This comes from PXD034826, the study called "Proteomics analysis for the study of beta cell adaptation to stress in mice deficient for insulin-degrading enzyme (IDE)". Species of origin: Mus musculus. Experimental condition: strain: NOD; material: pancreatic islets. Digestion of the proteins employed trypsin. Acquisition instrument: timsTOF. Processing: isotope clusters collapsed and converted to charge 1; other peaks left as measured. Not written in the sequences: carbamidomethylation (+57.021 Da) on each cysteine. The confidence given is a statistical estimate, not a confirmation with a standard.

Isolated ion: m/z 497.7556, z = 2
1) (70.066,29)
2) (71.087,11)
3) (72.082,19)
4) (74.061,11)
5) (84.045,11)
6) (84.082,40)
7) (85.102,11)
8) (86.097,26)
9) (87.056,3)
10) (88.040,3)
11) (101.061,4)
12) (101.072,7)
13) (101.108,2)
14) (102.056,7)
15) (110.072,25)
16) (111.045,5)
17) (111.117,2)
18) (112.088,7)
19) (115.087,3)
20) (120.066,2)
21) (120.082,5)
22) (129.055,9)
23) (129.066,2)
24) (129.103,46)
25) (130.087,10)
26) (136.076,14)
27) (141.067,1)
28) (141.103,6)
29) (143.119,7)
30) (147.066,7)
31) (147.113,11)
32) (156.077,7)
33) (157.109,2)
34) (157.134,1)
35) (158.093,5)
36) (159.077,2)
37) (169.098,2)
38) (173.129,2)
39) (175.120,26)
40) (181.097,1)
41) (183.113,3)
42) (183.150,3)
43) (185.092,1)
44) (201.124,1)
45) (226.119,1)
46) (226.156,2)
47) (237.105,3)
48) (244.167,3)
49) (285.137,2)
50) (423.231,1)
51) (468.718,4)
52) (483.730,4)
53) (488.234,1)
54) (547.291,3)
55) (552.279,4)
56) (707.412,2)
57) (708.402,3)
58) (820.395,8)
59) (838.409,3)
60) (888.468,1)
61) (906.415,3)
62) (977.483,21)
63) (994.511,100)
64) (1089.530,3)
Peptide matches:
#1 RYQVTGDR: 75%
#2 QYRVGTDR: 15%
Neutral mass: 993.497 Da
Peak assignments under the best match:
ion	m/z
imm(V)	72.082
imm(T)	74.061
imm(Q-NH3)	84.045
imm(D)	88.040
imm(Q)	101.072
imm(R-NH3)	112.088
imm(Y)	136.076
y1-H2O	157.109
y1-NH3	158.093
y1	175.120
b4	547.291
b7	820.395
y7	838.409
p	994.511